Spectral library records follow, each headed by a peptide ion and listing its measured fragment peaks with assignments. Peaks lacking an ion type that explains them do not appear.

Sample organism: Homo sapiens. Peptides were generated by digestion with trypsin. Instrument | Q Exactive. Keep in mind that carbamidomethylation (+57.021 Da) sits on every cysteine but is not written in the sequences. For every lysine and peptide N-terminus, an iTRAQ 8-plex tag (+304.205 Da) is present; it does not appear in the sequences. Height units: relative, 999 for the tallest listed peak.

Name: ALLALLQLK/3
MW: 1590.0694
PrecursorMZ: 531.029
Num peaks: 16
101.071 86 imm Q
242.150 104 internal LQ
305.209 89 intact tag
376.246 317 b1+
451.315 595 y1+
461.337 65 a2+
489.330 490 b2+
564.399 303 y2+
574.424 76 a3+
602.414 637 b3+
645.452 43 a4+
673.451 999 b4+
675.435 192 y3-NH3+
692.457 97 y3+
786.536 378 b5+
899.615 50 b6+
ID confidence: 99%

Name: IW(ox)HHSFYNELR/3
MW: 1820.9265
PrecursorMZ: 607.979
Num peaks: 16
110.071 999 imm H
136.076 69 imm Y
158.092 39 y1-NH3+
175.119 190 y1+
225.098 34 internal HS
271.173 31 y2-NH3+
288.203 128 y2+
390.295 43 a1+
418.290 228 b1+
620.364 130 b2+
694.348 32 y5+
729.429 53 a3+
757.424 50 b3+
841.416 55 y6+
928.450 134 y7+
1065.505 34 y8+
ID confidence: 90%

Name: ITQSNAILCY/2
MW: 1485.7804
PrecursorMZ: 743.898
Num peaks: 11
133.043 576 imm C(cam)
136.076 414 imm Y
182.081 173 y1+
305.210 297 intact tag
324.099 349 y2-H2O+
342.112 623 y2+
418.294 856 b1+
647.402 223 b3+
848.478 440 b5+
919.513 999 b6+
1032.598 449 b7+
ID confidence: 99%